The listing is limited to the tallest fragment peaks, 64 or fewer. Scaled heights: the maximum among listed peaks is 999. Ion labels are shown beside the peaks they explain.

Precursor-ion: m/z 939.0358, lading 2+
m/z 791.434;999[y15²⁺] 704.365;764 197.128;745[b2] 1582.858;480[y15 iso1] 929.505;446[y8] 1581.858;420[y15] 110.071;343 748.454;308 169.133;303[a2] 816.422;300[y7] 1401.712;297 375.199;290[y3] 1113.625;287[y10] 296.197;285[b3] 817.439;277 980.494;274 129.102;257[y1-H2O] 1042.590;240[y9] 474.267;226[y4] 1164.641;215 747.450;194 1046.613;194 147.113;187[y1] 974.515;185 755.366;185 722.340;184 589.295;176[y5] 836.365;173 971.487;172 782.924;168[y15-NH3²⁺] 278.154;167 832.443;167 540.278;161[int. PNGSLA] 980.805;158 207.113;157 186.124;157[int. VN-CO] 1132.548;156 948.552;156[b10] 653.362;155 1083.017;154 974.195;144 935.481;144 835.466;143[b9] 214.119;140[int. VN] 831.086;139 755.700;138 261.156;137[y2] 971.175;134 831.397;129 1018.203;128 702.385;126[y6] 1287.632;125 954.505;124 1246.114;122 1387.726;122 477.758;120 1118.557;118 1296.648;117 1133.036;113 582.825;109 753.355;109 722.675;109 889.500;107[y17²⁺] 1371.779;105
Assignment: VPVPNGSLAILNLDVNNK
Probability correct: 90%
Modified residues: none
Formula: C83H141N23O26
Precursor error: +8.1 ppm
Cleavages seen: 13 of 17
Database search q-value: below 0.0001
Protein match: Glyceraldehyde-3-phosphate dehydrogenase, type I (Celly_0009, F0REQ2)
Species: Cellulophaga lytica
Observed mass: 1876.057 Da

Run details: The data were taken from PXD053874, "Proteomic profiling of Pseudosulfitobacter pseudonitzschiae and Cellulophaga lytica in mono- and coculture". The study covers Cellulophaga lytica and Pseudosulfitobacter pseudonitzschiae. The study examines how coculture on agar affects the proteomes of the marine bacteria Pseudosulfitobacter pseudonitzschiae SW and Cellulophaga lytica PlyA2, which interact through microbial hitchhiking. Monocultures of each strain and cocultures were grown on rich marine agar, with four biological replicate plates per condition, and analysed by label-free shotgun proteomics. Enzyme used for proteolysis: trypsin. Fragmentation: HCD; instrument: Orbitrap Exploris 480.